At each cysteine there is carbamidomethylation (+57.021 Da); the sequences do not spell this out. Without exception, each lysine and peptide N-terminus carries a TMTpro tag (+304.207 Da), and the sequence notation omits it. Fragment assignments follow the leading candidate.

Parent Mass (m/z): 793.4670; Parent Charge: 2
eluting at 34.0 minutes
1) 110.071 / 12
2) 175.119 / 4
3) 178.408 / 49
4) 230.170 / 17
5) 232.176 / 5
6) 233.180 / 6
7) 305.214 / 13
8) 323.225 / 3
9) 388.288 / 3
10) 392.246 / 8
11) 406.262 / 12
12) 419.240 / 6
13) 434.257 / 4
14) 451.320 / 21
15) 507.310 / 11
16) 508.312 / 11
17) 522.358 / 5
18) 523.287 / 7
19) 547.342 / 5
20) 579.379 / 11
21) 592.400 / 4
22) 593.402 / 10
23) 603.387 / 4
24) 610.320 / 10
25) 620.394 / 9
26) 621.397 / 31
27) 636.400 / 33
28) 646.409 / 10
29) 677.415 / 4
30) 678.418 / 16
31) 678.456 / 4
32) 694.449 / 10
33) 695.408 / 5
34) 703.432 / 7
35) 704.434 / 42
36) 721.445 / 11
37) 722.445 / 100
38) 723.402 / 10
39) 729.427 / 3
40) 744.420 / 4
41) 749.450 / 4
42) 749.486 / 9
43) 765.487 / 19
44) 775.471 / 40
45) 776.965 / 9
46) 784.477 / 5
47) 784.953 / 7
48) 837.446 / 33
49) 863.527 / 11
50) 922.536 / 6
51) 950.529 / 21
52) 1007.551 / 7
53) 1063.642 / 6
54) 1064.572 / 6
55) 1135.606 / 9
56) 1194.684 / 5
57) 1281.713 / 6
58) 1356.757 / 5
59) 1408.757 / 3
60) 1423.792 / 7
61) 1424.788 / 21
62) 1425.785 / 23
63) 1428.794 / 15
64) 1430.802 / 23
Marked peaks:
* 451.320 = y1 +K
* 522.358 = y2 +A
* 579.379 = y3 +G
* 636.400 = y4 +G
* 749.486 = y5 +I
* 863.527 = y6 +N
* 1063.642 = y8 +SL
* 1194.684 = y9 +M
* 392.246 = b1 +S
* 523.287 = b2 +M
* 610.320 = b3 +S
* 723.402 = b4 +L
* 837.446 = b5 +N
* 950.529 = b6 +I
* 1007.551 = b7 +G
* 1064.572 = b8 +G
* 1135.606 = b9 +A
* 695.408 = a4
* 922.536 = a6
* 784.953 = precursor-17^2
* 305.214 = whole tag
Putative peptide: SMSLNIGGAK
Confidence: confident, 99%
Lower-ranked matches: none in contention
Molecular formula: C56[13C]14H122N14[15N]4O20S
Calculated monoisotopic mass: 1584.9155 Da
Mass error: +2.5 ppm
Intensity explained: 29%
Bond coverage: 9 of 9
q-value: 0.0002
Precursor neutral mass: 1584.919 Da

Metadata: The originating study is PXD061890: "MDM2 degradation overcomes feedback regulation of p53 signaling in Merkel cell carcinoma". The sample under study is from Homo sapiens. Digest: trypsin. For these measurements the instrument was Orbitrap Fusion Lumos and fragmentation was done by HCD.